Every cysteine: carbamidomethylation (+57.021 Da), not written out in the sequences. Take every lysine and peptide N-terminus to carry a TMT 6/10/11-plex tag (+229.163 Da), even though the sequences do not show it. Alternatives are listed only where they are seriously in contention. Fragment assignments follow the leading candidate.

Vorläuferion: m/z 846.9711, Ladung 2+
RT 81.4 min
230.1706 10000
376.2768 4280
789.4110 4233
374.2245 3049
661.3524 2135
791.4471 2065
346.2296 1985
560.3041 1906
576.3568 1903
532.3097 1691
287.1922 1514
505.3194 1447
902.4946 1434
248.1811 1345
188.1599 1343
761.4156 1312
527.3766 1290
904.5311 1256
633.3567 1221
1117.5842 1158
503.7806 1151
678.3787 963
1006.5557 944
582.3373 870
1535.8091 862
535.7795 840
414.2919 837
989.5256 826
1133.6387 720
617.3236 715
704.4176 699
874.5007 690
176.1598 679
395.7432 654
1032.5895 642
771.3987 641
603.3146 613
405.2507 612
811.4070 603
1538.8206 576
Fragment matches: {"230.1706": "cleaved tag", "287.1922": "b1", "346.2296": "a2", "374.2245": "b2", "376.2768": "y1", "505.3194": "y2", "532.3097": "a3", "560.3041": "b3", "576.3568": "y3", "633.3567": "a4", "661.3524": "b4", "704.4176": "y4", "761.4156": "a5", "771.3987": "b5-18", "789.4110": "b5", "791.4471": "y5", "874.5007": "a6", "902.4946": "b6", "904.5311": "y6", "989.5256": "b7", "1032.5895": "y7", "1117.5842": "b8", "1133.6387": "y8"}
Possible peptides:
  GSWTQLSQAEK, 99%
Modified residues: only the fixed ones
Calculated mass: 1691.9248 Da
Precursor error: +1.7 ppm
Intensity explained: 76%
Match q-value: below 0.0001
Measured neutral mass: 1691.928 Da
Order taken from the database: none

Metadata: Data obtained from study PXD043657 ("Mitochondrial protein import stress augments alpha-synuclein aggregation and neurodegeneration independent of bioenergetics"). Source organism: Mus musculus. Sample conditions: material: spinal cord, Triton X-100 insoluble fraction; extract: 0.5% Triton X-100 insoluble fraction. Proteolysis: trypsin. The instrument was Orbitrap Fusion Lumos.